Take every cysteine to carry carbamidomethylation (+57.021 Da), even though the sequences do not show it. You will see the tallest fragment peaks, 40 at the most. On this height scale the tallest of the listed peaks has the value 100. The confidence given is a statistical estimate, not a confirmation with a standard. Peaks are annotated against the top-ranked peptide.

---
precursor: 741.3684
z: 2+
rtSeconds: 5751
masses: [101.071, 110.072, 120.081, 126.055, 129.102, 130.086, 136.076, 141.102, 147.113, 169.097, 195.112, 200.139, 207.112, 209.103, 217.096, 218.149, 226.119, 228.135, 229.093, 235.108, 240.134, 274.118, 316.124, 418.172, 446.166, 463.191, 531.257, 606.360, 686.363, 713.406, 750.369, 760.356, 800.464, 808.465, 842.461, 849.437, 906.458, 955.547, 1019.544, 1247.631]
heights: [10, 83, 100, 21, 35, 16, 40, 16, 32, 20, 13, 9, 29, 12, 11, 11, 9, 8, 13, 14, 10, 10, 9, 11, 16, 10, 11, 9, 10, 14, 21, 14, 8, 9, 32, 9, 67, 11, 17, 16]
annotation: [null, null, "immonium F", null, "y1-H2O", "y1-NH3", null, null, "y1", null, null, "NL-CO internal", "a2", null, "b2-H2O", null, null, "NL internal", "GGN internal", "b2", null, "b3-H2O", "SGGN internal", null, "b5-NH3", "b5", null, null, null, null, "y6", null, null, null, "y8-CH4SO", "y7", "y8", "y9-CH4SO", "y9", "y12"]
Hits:
1. FSGGNLGVM[Oxidation]EDLVK - high, 90%
Elemental formula: C64H104N16O22S; Calculated mass: 1480.7232 Da; Precursor error: -0.6 ppm; Backbone bonds with an ion: 6 of 13

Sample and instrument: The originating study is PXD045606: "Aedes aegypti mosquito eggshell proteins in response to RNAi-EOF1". In terms of species, the sample is from Aedes aegypti aegypti. Aedes aegypti females were injected with dsRNA against eggshell organizing factor 1 (EOF1) or a firefly luciferase control, then blood fed. Eggshells from mature follicles were isolated and their proteins compared by proteomics to find proteins changed by EOF1 knockdown. Experimental condition: material: eggshell from mature ovarian follicles; extract: 6 M guanidine hydrochloride extraction, gel band; time: 4 days after blood meal. The protein sample was treated with trypsin for digestion. Tandem mass spectra were obtained on Q Exactive Plus.